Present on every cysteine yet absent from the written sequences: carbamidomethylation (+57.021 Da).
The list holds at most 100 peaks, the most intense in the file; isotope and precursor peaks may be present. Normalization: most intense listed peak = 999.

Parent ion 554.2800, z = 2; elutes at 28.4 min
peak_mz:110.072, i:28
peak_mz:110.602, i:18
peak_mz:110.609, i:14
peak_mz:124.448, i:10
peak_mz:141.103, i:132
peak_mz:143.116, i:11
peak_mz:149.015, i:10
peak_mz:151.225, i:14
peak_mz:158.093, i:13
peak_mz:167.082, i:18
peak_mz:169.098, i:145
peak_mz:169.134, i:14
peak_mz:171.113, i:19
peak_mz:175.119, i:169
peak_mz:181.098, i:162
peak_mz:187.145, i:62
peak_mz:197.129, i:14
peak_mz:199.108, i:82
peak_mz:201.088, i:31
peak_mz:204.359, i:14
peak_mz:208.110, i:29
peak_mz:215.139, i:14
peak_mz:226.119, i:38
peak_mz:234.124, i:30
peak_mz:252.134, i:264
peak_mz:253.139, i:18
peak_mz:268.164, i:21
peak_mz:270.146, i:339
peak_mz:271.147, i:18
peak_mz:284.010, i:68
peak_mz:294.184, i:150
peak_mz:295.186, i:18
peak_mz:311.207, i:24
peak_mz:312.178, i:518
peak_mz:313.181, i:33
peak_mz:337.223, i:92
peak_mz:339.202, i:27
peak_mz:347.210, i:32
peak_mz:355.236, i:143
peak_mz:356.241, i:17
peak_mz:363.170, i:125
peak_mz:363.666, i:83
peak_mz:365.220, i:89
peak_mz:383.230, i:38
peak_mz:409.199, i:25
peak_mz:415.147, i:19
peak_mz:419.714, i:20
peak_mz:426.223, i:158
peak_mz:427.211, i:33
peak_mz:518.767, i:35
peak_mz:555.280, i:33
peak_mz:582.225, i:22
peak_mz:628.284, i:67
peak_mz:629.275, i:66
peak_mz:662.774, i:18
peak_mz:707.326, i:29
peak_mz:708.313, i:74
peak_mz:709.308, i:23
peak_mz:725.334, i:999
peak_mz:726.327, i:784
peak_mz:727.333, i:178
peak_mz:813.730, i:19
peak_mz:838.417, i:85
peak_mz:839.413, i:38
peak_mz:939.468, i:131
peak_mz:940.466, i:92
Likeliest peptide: APTLPSDNHR (prob. 0.99)
Formula: C46H74N16O16; Calculated mass: 1106.5469 Da; Organism: Homo sapiens; Observed mass: 1106.545 Da
Assignments:
110.07 → Imm-H
141.10 → a2
158.09 → y1-17
169.10 → b2
171.11 → internal PT-28
175.12 → y1
181.10 → internal PT-18
187.15 → internal TL-28
197.13 → internal TL-18
199.11 → internal PT
215.14 → internal TL
252.13 → b3-18
253.14 → b3-18 iso1
270.15 → b3
271.15 → b3 iso1
312.18 → y2
313.18 → y2 iso1
355.24 → a4
356.24 → a4 iso1
363.17 → y6^2+
365.22 → b4-18
383.23 → b4
409.20 → y3-17
419.71 → y7^2+
426.22 → y3
518.77 → y9^2+
628.28 → y5
707.33 → y6-18
708.31 → y6-17
725.33 → y6
838.42 → y7
839.41 → y7 iso1
939.47 → y8
940.47 → y8 iso1

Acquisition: The biological material was derived from Homo sapiens. Cleavage enzyme: trypsin. Fragmentation mode: HCD.